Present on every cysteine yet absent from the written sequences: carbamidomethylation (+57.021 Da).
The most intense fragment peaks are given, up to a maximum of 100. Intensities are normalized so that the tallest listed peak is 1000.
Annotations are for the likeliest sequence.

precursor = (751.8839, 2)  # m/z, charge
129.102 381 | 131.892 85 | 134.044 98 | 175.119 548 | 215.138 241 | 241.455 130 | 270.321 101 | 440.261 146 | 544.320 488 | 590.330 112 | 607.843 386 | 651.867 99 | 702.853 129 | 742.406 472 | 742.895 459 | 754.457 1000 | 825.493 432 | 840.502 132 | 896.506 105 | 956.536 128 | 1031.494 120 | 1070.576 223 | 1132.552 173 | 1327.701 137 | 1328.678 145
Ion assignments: y1 +R (175.12); y5 (544.32); y7 +PI (754.46); y8 +A (825.49); y9 +M (956.54); y10 +N (1070.58)
Best match: TTTENMAPIPGSKR
Est. probability: 90%
Mods: none; Species: Homo sapiens; Precursor neutral mass: 1501.753 Da

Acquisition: Organisms in this study: Homo sapiens and Mus musculus. Proteolytic enzyme: trypsin. Data acquired on Q Exactive.